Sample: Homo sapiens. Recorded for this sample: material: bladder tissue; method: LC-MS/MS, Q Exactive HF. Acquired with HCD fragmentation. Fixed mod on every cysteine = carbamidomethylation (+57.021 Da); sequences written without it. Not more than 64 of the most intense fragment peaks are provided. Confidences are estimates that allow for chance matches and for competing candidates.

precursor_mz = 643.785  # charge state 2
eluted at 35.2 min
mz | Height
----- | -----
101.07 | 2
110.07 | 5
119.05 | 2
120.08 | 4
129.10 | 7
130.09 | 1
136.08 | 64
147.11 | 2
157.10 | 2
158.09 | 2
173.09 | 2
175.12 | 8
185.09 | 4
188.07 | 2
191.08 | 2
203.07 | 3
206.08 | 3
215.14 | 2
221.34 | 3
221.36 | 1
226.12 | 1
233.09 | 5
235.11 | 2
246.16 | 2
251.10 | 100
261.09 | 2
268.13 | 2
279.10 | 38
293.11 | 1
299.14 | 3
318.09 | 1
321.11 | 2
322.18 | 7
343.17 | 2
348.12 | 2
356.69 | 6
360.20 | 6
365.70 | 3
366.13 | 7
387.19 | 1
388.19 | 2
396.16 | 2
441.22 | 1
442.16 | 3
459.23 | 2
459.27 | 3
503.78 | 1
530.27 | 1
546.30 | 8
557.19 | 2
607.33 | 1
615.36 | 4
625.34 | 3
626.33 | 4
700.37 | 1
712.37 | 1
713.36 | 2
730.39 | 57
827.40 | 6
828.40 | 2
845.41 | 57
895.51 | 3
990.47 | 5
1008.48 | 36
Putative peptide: DYYDSPSVNAR
Probability: 99%
Alternatives: none
Chemical formula: C55H79N15O21; Protein's organism: Homo sapiens; Observed mass: 1285.555 Da; Residues whose order the peaks leave open: D1-Y2
Annotation:
  136.08 immonium Y
  157.10 internal SP-28
  158.09 y1-17
  175.12 y1
  185.09 internal SP
  203.07 internal DS
  246.16 y2
  251.10 a2
  261.09 b2-18
  279.10 b2
  322.18 y6^2
  343.17 y3-17
  348.12 internal YDS-18
  356.69 y7-18^2
  360.20 y3
  365.70 y7^2
  366.13 internal YDS
  442.16 b3
  459.27 y4
  546.30 y5
  557.19 b4
  625.34 y6-18
  626.33 y6-17
  712.37 y7-18
  713.36 y7-17
  730.39 y7
  827.40 y8-18
  845.41 y8
  990.47 y9-18
  1008.48 y9